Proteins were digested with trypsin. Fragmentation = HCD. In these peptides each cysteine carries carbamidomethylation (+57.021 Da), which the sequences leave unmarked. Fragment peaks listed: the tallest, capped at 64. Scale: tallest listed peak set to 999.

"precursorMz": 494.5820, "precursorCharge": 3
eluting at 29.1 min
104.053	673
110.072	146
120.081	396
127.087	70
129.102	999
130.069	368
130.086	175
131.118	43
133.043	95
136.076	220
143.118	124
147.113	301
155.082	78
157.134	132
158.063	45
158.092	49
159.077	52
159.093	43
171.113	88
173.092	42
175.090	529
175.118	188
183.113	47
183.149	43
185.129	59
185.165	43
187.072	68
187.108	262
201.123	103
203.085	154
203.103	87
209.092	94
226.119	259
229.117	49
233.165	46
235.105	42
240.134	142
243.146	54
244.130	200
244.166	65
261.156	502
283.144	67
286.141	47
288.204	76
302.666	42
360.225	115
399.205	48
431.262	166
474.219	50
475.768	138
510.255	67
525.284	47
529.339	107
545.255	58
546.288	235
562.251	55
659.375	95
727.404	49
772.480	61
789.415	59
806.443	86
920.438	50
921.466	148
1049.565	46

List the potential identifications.
#1 MATEKDFLDAVNK - very high, 99%

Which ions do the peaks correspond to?
104.05: imm. M, 120.08: imm. F, 129.10: y(1)-H2O, 130.09: y(1)-NH3, 143.12: int(AV-CO), 147.11: y(1), 155.08: int(AT-H2O), 159.08: int(DA-CO), 171.11: int(AV), 173.09: int(AT), 175.09: a(2), 187.07: int(DA), 201.12: int(LD-CO), 203.09: b(2), 229.12: int(LD), 243.15: y(2)-H2O, 244.13: y(2)-NH3, 261.16: y(2), 286.14: int(DAV), 360.23: y(3), 431.26: y(4), 474.22: int(TEKD), 525.28: y(9)^2, 546.29: y(5), 659.38: y(6), 789.42: y(7)-NH3, 806.44: y(7), 921.47: y(8), 1049.57: y(9)

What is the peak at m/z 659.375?
mz=659.375; ion=y(6); description=the last 6 residues (LDAVNK), charge 1+

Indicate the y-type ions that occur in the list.
y1, y2, y3, y4, y5, y6, y7, y8 and y9.

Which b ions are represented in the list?
b2.